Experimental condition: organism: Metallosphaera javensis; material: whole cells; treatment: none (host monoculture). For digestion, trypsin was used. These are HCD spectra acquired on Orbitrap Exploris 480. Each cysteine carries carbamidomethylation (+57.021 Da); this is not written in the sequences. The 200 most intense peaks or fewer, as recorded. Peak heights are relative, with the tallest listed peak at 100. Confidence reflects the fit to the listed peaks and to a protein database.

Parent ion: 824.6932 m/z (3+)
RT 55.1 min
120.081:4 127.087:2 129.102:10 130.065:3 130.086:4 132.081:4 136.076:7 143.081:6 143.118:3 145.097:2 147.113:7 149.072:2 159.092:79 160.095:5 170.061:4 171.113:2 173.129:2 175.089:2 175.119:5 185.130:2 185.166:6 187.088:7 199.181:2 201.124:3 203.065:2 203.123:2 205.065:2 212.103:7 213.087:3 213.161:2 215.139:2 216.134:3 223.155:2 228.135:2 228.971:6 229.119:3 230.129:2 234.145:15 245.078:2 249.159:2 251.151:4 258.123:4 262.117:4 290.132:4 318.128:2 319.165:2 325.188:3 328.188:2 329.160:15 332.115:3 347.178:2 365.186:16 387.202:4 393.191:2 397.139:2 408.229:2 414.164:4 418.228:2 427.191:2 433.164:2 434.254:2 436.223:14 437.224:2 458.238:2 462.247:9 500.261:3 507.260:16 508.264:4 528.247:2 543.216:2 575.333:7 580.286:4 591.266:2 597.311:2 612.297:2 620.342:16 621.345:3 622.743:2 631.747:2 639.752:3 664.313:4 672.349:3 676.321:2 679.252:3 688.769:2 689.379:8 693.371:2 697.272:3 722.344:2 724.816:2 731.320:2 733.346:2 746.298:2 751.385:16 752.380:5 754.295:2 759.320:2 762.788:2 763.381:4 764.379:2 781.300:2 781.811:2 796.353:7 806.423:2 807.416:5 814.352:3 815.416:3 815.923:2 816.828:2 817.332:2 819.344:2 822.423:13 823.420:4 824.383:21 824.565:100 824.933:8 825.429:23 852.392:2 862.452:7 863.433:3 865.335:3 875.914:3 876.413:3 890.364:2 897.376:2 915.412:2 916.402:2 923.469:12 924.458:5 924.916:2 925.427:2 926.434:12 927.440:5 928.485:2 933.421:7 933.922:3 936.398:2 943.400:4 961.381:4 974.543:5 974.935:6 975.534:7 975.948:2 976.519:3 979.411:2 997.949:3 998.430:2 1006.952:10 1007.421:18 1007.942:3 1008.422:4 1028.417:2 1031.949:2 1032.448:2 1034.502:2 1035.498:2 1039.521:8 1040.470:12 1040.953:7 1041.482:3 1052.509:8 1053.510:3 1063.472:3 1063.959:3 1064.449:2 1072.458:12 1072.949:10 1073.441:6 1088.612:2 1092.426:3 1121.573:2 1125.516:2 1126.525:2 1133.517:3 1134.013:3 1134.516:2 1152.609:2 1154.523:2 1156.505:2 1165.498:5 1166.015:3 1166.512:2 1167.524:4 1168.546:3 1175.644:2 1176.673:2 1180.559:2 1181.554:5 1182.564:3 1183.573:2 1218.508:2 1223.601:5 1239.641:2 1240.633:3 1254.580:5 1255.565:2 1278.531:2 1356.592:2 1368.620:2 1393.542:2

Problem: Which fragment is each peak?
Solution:
- y1+ +K, 147.113
- y2+ +S, 234.145
- y3+ +M, 365.186
- y4+ +A, 436.223
- y5+ +A, 507.260
- y6+ +L, 620.342
- y7+ +M, 751.385
- y8+ +A, 822.423
- y9+ +T, 923.469
- y10+ +E, 1052.509
- y11+ +D, 1167.524
- y12+ +S, 1254.580
- y13+ +N, 1368.620
- y14++ +P, 733.346
- y16++ +RE, 875.914
- y17++ +D, 933.421
- y18++ +M[Oxidation], 1006.952
- y19++ +M, 1072.458
- y20++ +W, 1165.498
- b2+ +AA, 143.081
- b3+ +W, 329.160
- b10+, 1218.508
- y1-H2O+, 129.102
- y1-NH3+, 130.086
- y2-H2O+, 216.134
- y3-H2O+, 347.178
- y10-H2O+, 1034.502
- y14-NH3++, 724.816
- y17-NH3++, 924.916
- y18-CH4SO++, 974.935
- y18-NH3++, 998.430
- y19-NH3++, 1063.959
- y20-H2O++, 1156.505
- b9-CH4SO+, 1040.470
- b14-H2O++, 816.828
- LA internal, 185.130
- SD internal, 203.065
- PN internal, 212.103
- AW-CO internal, 230.129
- DE internal, 245.078
- AW internal, 258.123
- WM-CO internal, 290.132
- WM internal, 318.128
- PNSD internal, 414.164
- immonium W, 159.092
- immonium W isotope, 160.095
- y4+ isotope, 437.224
- y5+ isotope, 508.264
- y6+ isotope, 621.345
- b14-H2O++ isotope, 817.332
- y8+ isotope, 823.420
- y16++ isotope, 876.413
- y17++ isotope, 933.922
- y10-H2O+ isotope, 1035.498
- b9-CH4SO+ isotope, 1041.482
- y10+ isotope, 1053.510

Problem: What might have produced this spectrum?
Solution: AAWMM[Oxidation]DREPNSDETAMLAAMSK
Probability: 0.90
Alternatives: AAWM[Oxidation]MDREPNSDETAMLAAMSK 0.05
The peaks do not settle the modification site.

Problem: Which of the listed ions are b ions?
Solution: b2, b3 and b10.

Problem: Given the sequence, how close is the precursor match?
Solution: Computed m/z 824.6936, giving -0.5 ppm error.

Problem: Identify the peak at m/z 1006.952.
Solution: The ion y18++ accounts for m/z 1006.952: the last 18 residues (MDREPNSDETAMLAAMSK), charge 2+.

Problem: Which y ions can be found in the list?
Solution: y1, y2, y3, y4, y5, y6, y7, y8, y9, y10, y11, y12, y13, y14, y16, y17, y18, y19 and y20.